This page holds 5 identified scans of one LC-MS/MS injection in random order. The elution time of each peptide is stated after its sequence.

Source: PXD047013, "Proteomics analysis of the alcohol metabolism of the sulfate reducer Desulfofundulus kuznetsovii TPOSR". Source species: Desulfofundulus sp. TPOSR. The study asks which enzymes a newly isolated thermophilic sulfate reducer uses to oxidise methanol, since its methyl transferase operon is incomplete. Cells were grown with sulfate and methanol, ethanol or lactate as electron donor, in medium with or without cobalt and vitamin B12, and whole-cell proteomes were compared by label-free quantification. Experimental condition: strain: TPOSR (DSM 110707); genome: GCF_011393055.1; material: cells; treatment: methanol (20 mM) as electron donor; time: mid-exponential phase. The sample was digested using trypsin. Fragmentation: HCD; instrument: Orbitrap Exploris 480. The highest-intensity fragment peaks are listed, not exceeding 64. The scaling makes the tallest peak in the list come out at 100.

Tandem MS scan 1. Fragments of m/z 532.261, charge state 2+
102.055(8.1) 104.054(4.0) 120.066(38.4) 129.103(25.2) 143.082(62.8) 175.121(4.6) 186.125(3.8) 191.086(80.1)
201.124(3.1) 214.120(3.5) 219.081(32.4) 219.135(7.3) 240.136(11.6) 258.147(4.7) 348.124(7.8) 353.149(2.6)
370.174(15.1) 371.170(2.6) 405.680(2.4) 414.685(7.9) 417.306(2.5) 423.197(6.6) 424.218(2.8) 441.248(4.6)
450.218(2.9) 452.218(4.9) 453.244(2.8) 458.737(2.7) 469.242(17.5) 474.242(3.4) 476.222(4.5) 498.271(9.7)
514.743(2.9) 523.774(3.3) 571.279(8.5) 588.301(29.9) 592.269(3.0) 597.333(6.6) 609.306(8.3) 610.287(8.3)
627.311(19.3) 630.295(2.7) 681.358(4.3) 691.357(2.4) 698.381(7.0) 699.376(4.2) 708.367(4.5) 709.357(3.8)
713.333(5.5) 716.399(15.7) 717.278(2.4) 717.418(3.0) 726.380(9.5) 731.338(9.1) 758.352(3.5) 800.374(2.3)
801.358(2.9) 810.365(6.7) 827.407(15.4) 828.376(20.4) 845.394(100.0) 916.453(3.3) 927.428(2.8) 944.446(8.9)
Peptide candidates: {"SMEKPGTNVT": 0.99}
Annotated peaks:
120.07: y1 +T
219.14: y2 +V
588.30: y6
716.40: y7 +K
219.08: b2 +SM
348.12: b3 +E
476.22: b4 +K
630.30: b6 +PG
731.34: b7 +T
845.39: b8 +N
423.20: b8++
102.06: y1-H2O
201.12: y2-H2O
571.28: y6-NH3
698.38: y7-H2O
699.38: y7-NH3
713.33: b7-H2O
414.69: b8-NH3++
927.43: b9-NH3
191.09: a2
186.13: int(NV-CO)
214.12: int(NV)
240.14: int(EK-H2O)
258.15: int(EK)
370.17: int(PGTN)
469.24: int(PGTNV)
104.05: imm M
RT (min): 10.4

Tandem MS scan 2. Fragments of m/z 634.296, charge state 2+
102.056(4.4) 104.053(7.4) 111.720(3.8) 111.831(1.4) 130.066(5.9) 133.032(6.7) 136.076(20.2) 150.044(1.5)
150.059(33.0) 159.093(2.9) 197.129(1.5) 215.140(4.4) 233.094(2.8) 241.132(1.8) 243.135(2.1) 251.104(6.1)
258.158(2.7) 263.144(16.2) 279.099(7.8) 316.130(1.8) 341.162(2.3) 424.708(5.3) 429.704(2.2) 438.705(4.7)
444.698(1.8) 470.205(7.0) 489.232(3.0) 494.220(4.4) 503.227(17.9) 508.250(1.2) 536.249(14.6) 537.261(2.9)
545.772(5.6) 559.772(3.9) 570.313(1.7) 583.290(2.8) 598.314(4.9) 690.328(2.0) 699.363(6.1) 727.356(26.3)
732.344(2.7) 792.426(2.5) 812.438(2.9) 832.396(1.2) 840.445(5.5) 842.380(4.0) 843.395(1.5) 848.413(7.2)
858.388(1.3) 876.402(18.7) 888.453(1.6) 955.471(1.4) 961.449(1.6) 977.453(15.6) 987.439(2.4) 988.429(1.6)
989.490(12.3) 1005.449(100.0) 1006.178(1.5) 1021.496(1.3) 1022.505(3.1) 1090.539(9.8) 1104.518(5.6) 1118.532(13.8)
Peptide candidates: {"YDTRPGWEIM": 0.99}
Annotated peaks:
150.06: y1 +M
263.14: y2 +I
732.34: y6
989.49: y8 +TR
1104.52: y9 +D
279.10: b2 +YD
536.25: b4 +TR
690.33: b6 +PG
876.40: b7 +W
438.71: b7++
1005.45: b8 +E
503.23: b8++
1118.53: b9 +I
559.77: b9++
858.39: b7-H2O
429.70: b7-H2O++
987.44: b8-H2O
988.43: b8-NH3
494.22: b8-H2O++
251.10: a2
508.25: a4
848.41: a7
977.45: a8
1090.54: a9
215.14: int(EI-CO)
243.14: int(EI)
258.16: int(TR)
316.13: int(WE)
341.16: int(PGW)
470.21: int(PGWE)
583.29: int(PGWEI)
102.06: imm E
104.05: imm M
136.08: imm Y
159.09: imm W
RT (min): 32.2

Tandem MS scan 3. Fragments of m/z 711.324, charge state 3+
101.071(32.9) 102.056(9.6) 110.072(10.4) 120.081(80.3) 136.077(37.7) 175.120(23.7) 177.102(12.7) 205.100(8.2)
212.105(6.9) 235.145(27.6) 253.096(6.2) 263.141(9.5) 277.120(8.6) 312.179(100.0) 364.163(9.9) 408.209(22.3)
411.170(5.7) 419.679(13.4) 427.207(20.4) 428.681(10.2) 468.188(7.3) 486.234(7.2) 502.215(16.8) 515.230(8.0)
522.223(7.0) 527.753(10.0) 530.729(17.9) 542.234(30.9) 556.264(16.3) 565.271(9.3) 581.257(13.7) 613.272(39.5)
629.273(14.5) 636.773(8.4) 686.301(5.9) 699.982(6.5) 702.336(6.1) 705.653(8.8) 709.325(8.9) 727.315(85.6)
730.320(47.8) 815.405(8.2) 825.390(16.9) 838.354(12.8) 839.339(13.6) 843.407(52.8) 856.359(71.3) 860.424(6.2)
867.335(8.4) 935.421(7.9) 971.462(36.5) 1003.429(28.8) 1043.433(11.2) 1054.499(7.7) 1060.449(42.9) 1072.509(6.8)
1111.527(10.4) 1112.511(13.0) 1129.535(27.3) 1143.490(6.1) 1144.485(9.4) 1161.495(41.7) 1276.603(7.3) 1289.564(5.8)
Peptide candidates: {"YVDHNTLQTGFENADDHR": 0.99}
Annotated peaks:
175.12: y1 +R
312.18: y2 +H
427.21: y3 +D
542.23: y4 +D
613.27: y5 +A
727.32: y6 +N
364.16: y6++
856.36: y7 +E
428.68: y7++
1003.43: y8 +F
502.22: y8++
1060.45: y9 +G
530.73: y9++
1161.50: y10 +T
581.26: y10++
1289.56: y11 +Q
935.42: y16++
263.14: b2 +YV
515.23: b4 +DH
629.27: b5 +N
730.32: b6 +T
843.41: b7 +L
971.46: b8 +Q
486.23: b8++
1072.51: b9 +T
1129.54: b10 +G
565.27: b10++
1276.60: b11 +F
205.10: y3-H2O++
838.35: y7-H2O
839.34: y7-NH3
419.68: y7-H2O++
1043.43: y9-NH3
1143.49: y10-H2O
1144.49: y10-NH3
636.77: y11-NH3++
825.39: b7-H2O
1054.50: b9-H2O
527.75: b9-H2O++
1111.53: b10-H2O
1112.51: b10-NH3
556.26: b10-H2O++
235.15: a2
815.41: a7
705.65: prec-NH3+++
253.10: int(DH)
277.12: int(FE)
468.19: int(DHNT)
101.07: imm Q
102.06: imm E
110.07: imm H
120.08: imm F
136.08: imm Y
RT (min): 17.7

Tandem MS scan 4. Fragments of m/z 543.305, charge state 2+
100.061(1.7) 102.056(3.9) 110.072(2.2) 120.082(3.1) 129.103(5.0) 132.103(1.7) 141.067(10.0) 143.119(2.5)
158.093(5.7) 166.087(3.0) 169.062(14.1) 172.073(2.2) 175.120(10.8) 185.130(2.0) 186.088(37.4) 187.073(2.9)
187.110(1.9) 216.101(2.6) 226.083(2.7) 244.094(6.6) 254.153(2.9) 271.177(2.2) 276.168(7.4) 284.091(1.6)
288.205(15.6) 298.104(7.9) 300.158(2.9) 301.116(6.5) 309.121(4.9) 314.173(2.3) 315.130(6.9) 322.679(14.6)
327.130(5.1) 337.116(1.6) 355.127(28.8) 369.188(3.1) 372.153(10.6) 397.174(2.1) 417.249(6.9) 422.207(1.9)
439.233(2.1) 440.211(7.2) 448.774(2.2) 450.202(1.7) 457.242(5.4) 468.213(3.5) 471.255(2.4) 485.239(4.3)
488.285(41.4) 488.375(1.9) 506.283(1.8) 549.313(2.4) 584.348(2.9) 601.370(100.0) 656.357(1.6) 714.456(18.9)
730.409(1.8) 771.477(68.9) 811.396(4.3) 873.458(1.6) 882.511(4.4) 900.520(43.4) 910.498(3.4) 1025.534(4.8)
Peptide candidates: {"ANEGIIAELR": 0.99}
Annotated peaks:
175.12: y1 +R
288.21: y2 +L
417.25: y3 +E
488.29: y4 +A
601.37: y5 +I
714.46: y6 +I
771.48: y7 +G
900.52: y8 +E
186.09: b2 +AN
315.13: b3 +E
372.15: b4 +G
485.24: b5 +I
271.18: y2-NH3
471.26: y4-NH3
584.35: y5-NH3
882.51: y8-H2O
169.06: b2-NH3
298.10: b3-NH3
355.13: b4-NH3
468.21: b5-NH3
158.09: a2
457.24: a5
185.13: int(IA)
187.07: int(EG)
216.10: int(NE-CO)
226.08: int(NE-H2O)
244.09: int(NE)
300.16: int(EGI)
301.12: int(NEG)
314.17: int(IAE)
102.06: imm E
RT (min): 27.1

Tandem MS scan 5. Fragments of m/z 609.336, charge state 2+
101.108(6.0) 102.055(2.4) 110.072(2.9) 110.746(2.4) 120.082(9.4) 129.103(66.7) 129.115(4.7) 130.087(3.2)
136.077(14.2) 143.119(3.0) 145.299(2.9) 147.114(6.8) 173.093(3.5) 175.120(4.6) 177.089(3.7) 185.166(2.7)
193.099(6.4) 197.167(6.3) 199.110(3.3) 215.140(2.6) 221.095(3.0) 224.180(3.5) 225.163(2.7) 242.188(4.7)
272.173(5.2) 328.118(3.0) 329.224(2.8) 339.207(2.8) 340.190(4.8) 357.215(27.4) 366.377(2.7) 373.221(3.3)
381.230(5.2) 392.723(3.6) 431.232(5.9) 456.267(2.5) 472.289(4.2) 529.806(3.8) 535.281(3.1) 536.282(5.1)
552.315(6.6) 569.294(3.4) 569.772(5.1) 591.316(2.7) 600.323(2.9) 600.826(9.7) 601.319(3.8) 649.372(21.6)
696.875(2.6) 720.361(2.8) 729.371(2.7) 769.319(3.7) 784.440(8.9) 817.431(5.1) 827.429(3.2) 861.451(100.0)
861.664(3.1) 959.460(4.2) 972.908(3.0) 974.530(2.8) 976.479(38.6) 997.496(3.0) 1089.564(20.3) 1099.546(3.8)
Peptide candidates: {"KLDPDLYTPR": 0.99}
Annotated peaks:
175.12: y1 +R
272.17: y2 +P
373.22: y3 +T
536.28: y4 +Y
649.37: y5 +L
861.45: y7 +PD
431.23: y7++
976.48: y8 +D
1089.56: y9 +L
242.19: b2 +KL
357.22: b3 +D
569.29: b5 +PD
959.46: y8-NH3
224.18: b2-H2O
225.16: b2-NH3
339.21: b3-H2O
340.19: b3-NH3
827.43: b7-H2O
101.11: a1
329.22: a3
600.32: prec-H2O++
600.83: prec-NH3++
199.11: int(TP)
328.12: int(DPD)
129.12: imm R
136.08: imm Y
RT (min): 18.9